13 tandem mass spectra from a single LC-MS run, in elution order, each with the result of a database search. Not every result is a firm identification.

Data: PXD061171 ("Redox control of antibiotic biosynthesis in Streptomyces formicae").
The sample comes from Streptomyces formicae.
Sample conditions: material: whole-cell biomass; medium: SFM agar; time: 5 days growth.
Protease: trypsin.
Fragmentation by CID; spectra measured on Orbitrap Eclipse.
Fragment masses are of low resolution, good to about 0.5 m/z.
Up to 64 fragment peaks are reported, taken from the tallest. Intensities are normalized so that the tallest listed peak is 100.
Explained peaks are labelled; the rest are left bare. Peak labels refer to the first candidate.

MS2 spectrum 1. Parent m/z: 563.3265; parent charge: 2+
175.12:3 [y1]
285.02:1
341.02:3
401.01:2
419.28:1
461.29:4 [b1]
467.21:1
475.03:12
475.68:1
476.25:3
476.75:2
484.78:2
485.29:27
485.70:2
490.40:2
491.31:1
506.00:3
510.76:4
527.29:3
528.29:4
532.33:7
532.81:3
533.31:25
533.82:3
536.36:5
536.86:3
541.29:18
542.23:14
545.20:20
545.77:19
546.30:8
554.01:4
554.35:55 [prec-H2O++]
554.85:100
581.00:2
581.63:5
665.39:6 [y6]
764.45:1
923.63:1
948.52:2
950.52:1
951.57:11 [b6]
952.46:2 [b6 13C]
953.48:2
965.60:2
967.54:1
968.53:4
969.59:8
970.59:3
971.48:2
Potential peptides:
1) [TMTpro]-RGTFGQR (prob. 80%)

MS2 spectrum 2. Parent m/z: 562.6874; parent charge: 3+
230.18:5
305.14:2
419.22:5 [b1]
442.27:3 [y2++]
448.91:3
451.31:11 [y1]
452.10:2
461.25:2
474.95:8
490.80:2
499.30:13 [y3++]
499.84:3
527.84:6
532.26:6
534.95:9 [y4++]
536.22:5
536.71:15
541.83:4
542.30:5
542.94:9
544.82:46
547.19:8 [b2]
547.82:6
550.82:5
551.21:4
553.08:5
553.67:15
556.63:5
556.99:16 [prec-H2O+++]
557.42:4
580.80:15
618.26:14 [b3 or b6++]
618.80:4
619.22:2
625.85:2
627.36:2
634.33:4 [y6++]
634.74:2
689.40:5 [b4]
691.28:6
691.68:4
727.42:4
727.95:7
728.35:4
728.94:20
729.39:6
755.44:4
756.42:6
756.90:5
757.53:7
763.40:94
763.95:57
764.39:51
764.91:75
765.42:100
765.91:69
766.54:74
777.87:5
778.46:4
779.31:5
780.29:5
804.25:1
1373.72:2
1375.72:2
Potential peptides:
1) [TMTpro]-NQAANK[TMTpro]K[TMTpro] (prob. 90%)
Modified residues: a TMTpro tag on the N-terminus, a TMTpro tag on K6 and a TMTpro tag on K7; Monoisotopic mass: 1685.0406 Da; Precursor mass error: -0.1 ppm; Bond coverage: 6 of 6; Protein match: Small ribosomal subunit protein bS20 (rpsT, A0A291Q886); Species: Streptomyces formicae; Residues the ladder does not order: none

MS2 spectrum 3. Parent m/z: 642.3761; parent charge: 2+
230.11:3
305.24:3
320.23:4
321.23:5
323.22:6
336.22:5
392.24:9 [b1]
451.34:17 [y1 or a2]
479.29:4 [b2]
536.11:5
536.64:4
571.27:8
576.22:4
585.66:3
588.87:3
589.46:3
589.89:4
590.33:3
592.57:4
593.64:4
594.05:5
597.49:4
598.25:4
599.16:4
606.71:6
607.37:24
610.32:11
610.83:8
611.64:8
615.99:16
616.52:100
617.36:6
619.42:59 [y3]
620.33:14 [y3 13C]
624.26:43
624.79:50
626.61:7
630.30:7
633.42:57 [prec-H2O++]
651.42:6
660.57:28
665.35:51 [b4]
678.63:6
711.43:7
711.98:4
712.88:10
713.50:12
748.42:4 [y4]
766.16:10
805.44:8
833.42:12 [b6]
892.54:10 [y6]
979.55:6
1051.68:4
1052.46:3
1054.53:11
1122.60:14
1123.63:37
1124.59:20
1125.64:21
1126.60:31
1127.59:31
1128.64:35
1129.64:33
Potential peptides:
1) [TMTpro]-SSGEPAK[TMTpro] (prob. 99%)
Modified residues: a TMTpro tag on the N-terminus and a TMTpro tag on K7; Monoisotopic mass: 1282.7378 Da; Precursor mass error: -0.1 ppm; Bond coverage: 5 of 6; Protein match: RNA-binding protein Jag (KY5_4059c, A0A291QC59); Species: Streptomyces formicae; Residues the ladder does not order: P5-A6

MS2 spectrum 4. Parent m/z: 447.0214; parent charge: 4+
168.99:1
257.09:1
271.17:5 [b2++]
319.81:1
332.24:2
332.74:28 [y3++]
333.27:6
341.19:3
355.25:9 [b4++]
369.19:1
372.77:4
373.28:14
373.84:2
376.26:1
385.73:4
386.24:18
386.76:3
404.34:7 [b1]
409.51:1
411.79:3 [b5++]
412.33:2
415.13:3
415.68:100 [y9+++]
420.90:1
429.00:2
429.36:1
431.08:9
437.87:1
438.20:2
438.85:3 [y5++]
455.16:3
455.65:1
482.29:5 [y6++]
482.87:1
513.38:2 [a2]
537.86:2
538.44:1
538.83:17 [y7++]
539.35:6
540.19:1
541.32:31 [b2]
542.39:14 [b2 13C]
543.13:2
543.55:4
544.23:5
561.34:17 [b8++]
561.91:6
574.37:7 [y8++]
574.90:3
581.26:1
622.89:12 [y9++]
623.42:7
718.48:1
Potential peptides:
1) [TMTpro]-VHPALSPDGK[TMTpro]R (prob. 99%)
Modified residues: a TMTpro tag on the N-terminus and a TMTpro tag on K10; Monoisotopic mass: 1784.0554 Da; Precursor mass error: +0.6 ppm; Bond coverage: 7 of 10; Protein match: TolB protein (KY5_0227c, A0A291Q171); Species: Streptomyces formicae; Residues the ladder does not order: P7-D8, G9-R11

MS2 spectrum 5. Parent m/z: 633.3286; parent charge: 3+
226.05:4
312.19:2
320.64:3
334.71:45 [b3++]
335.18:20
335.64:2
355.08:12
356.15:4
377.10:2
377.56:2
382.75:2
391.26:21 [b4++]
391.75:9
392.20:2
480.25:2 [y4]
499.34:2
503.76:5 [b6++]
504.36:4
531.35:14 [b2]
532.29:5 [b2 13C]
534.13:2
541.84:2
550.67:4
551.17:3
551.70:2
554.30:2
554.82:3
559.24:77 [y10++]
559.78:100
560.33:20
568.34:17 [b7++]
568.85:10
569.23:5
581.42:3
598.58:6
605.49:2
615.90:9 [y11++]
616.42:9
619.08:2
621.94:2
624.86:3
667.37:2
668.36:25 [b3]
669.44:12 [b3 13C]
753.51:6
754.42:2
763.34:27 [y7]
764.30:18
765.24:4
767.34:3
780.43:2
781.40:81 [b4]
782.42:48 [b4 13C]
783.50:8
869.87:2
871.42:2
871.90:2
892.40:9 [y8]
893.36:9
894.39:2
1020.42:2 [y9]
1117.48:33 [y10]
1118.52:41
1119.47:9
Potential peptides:
1) [TMTpro]-PEHIPQEPGEFTGR (prob. 99%)
Modified residues: a TMTpro tag on the N-terminus; Monoisotopic mass: 1896.9655 Da; Precursor mass error: -0.8 ppm; Bond coverage: 7 of 13; Protein match: 2,3-dihydro-2,3-dihydroxybenzoate dehydrogenase (KY5_3428, A0A291QA94); Species: Streptomyces formicae; Residues the ladder does not order: P1-E2, P8-E10, F11-R14

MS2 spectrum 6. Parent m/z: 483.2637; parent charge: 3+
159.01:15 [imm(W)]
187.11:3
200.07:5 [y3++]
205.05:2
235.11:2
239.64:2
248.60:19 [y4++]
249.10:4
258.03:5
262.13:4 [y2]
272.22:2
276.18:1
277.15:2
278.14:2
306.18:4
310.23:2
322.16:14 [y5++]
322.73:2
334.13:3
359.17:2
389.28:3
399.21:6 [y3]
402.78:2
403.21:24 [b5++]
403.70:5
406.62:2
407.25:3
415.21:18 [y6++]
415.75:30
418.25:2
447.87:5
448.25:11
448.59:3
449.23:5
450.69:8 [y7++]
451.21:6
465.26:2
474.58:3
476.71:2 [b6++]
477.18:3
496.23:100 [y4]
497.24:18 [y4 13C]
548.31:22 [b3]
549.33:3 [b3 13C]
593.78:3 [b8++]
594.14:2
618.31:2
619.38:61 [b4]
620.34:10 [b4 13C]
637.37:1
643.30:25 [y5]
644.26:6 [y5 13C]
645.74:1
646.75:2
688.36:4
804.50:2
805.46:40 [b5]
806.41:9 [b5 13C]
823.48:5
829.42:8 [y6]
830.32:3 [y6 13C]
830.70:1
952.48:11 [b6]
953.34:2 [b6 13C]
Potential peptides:
1) [TMTpro]-SGVAWFPHSR (prob. 99%)
Modified residues: a TMTpro tag on the N-terminus; Monoisotopic mass: 1446.7693 Da; Precursor mass error: -0.0 ppm; Bond coverage: 6 of 9; Protein match: Putative oxidoreductase (Putative secreted protein) (KY5_7082, A0A291QJV4); Species: Streptomyces formicae; Residues the ladder does not order: S1-V3, S9-R10

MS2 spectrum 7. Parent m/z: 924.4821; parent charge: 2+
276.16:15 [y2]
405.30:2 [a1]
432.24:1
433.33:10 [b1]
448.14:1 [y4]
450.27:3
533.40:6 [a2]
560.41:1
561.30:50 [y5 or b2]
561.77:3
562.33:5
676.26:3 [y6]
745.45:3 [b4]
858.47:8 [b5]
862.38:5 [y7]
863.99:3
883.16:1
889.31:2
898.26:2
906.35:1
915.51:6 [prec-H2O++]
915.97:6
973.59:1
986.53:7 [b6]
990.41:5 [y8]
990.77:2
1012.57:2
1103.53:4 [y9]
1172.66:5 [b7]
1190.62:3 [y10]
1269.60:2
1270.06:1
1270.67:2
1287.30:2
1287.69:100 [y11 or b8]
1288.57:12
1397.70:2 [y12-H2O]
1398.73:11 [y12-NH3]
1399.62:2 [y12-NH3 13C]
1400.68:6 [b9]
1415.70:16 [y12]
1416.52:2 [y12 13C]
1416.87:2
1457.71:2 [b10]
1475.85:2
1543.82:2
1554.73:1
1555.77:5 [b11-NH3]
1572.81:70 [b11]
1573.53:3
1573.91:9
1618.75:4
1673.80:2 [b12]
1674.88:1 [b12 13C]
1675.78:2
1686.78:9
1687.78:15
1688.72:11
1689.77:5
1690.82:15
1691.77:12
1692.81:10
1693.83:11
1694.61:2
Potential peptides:
1) [TMTpro]-QQPSLQWDLGDTR (prob. 99%)
Modified residues: a TMTpro tag on the N-terminus; Monoisotopic mass: 1846.9498 Da; Precursor mass error: -0.1 ppm; Bond coverage: 10 of 12; Protein match: Putative threonylcarbamoyl-AMP synthase (KY5_5480, A0A291QG09); Species: Streptomyces formicae; Residues the ladder does not order: Q2-P3, D8-L9

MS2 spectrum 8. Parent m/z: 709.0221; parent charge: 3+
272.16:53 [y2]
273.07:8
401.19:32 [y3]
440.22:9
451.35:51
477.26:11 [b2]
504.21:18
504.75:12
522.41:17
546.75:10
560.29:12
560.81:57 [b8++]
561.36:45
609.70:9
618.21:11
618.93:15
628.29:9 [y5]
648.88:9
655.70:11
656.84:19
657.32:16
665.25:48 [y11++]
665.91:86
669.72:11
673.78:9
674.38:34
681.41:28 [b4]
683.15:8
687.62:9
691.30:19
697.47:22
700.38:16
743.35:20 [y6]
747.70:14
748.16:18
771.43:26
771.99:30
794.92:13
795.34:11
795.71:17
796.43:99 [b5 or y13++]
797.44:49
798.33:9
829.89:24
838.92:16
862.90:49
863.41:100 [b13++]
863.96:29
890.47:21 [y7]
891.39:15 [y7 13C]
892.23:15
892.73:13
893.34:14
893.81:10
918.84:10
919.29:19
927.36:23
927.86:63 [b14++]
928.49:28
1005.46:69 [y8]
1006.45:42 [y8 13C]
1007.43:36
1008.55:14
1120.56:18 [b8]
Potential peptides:
1) [TMTpro]-ATGFDPNIDFDNLEPR (prob. 99%)
Modified residues: a TMTpro tag on the N-terminus; Monoisotopic mass: 2124.0448 Da; Precursor mass error: -0.2 ppm; Bond coverage: 9 of 15; Protein match: Beta-galactosidase (KY5_7374, A0A291QLF4); Species: Streptomyces formicae; Residues the ladder does not order: A1-T2, G3-F4, P6-I8, N12-L13, P15-R16

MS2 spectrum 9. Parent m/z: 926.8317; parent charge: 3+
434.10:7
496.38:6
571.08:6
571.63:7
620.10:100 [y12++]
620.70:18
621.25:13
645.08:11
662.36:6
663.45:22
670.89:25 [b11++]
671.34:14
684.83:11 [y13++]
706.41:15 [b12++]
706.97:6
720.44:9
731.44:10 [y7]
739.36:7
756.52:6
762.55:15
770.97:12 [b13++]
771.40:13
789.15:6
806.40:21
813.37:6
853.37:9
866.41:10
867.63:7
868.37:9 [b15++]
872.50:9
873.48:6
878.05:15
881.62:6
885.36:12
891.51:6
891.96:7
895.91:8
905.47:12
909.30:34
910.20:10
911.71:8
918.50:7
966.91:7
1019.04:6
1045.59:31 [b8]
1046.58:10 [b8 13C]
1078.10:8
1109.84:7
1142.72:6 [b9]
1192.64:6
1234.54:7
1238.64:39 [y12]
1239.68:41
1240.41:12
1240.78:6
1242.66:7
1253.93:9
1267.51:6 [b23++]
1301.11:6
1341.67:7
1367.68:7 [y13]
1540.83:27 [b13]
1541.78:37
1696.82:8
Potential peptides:
1) [TMTpro]-VGVLDGAEPVVAEPPAEIDGEALAR (prob. 90%)
Modified residues: a TMTpro tag on the N-terminus; Monoisotopic mass: 2777.4772 Da; Precursor mass error: -1.4 ppm; Bond coverage: 8 of 24; Protein match: Beta-glucosidase (KY5_2472c, A0A291Q6S7); Species: Streptomyces formicae; Residues the ladder does not order: V1-E8, A16-I18, D19-L23, A24-R25

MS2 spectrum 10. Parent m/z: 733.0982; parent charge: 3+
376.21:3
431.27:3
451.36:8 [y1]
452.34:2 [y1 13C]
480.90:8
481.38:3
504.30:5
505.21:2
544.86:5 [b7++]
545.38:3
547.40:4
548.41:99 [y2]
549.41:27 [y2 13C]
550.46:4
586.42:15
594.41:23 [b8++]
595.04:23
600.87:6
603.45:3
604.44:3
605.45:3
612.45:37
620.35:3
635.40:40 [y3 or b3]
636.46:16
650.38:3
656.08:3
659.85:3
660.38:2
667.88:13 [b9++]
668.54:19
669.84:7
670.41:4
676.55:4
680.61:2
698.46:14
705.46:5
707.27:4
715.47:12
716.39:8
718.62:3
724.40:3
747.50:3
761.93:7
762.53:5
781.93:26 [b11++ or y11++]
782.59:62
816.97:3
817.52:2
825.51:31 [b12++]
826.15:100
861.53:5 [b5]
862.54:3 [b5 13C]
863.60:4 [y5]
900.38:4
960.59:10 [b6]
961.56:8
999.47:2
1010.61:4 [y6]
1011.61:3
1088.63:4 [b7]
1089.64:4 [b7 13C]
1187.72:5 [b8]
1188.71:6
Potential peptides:
1) [TMTpro]-SDQLLVQVFEVSPK[TMTpro] (prob. 99%)
Modified residues: a TMTpro tag on the N-terminus and a TMTpro tag on K14; Monoisotopic mass: 2196.2651 Da; Precursor mass error: +3.5 ppm; Bond coverage: 7 of 13; Protein match: LysM domain-containing protein (KY5_7199c, A0A291QL12); Species: Streptomyces formicae; Residues the ladder does not order: S1-L5, E10-S12

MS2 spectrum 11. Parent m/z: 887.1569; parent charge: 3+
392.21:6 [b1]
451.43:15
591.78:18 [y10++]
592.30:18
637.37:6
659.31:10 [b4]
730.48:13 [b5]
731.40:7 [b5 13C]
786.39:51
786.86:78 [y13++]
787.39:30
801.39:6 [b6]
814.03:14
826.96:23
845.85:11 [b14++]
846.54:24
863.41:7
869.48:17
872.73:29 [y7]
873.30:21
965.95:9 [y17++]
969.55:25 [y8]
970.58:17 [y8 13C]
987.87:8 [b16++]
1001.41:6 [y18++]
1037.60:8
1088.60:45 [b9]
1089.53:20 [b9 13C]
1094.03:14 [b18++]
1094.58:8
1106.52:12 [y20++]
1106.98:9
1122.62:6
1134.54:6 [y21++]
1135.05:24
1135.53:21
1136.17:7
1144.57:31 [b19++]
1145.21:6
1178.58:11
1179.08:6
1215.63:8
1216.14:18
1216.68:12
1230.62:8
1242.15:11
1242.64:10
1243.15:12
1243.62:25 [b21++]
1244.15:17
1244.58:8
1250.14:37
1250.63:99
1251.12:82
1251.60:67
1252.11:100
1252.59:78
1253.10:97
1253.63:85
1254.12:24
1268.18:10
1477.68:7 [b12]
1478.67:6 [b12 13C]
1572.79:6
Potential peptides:
1) [TMTpro]-SGPLAATADLFEGRPWVLTPTR (prob. 99%)
Modified residues: a TMTpro tag on the N-terminus; Monoisotopic mass: 2658.4454 Da; Precursor mass error: +1.3 ppm; Bond coverage: 13 of 21; Protein match: Arogenate dehydrogenase (KY5_1658c, A0A291Q596); Species: Streptomyces formicae; Residues the ladder does not order: P3-L4, T7-D9, L10-E12, G13-R14, V17-L18, P20-T21

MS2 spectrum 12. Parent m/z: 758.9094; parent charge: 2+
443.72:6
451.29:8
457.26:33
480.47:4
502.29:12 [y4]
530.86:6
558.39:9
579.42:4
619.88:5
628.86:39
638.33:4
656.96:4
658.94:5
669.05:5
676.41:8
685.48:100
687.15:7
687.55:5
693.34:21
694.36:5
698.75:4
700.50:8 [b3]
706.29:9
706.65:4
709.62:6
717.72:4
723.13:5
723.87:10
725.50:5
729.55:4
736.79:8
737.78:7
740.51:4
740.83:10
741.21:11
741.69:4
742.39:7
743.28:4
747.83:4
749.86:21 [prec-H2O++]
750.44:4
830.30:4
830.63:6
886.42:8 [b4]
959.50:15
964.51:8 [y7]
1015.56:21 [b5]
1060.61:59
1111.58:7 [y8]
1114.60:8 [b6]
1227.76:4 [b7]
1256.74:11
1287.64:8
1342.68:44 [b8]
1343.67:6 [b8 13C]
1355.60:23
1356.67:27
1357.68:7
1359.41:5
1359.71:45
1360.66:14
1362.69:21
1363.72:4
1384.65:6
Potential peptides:
1) [TMTpro]-TFFWEVIDR (prob. 90%)
Modified residues: a TMTpro tag on the N-terminus; Monoisotopic mass: 1515.8047 Da; Precursor mass error: -0.3 ppm; Bond coverage: 8 of 8; Protein match: 4-hydroxyphenylpyruvate dioxygenase (KY5_6719, A0A291QJN3); Species: Streptomyces formicae; Residues the ladder does not order: none

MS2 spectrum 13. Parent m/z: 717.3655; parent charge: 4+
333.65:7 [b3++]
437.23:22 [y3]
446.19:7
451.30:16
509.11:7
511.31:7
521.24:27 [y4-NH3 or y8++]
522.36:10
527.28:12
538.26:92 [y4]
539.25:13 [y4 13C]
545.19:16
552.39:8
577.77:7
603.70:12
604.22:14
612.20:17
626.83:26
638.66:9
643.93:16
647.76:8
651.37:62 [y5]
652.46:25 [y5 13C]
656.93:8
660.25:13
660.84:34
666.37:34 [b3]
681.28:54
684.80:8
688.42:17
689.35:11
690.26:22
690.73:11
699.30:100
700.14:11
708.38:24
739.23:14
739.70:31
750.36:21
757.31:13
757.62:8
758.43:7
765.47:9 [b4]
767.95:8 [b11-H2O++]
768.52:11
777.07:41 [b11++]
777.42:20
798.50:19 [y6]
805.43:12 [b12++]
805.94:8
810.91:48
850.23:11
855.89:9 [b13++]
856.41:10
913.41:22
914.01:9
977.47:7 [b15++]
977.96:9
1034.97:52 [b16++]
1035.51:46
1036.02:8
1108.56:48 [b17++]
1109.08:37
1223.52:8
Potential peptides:
1) [TMTpro]-TYPVLYLFHGGGTDQDFITFDR (prob. 99%)
Modified residues: a TMTpro tag on the N-terminus; Monoisotopic mass: 2865.4298 Da; Precursor mass error: +1.1 ppm; Bond coverage: 10 of 21; Protein match: Acyl-CoA:diacylglycerol acyltransferase (KY5_0218c, A0A291Q153); Species: Streptomyces formicae; Residues the ladder does not order: T1-P3, L5-G11, D14-Q15, F20-R22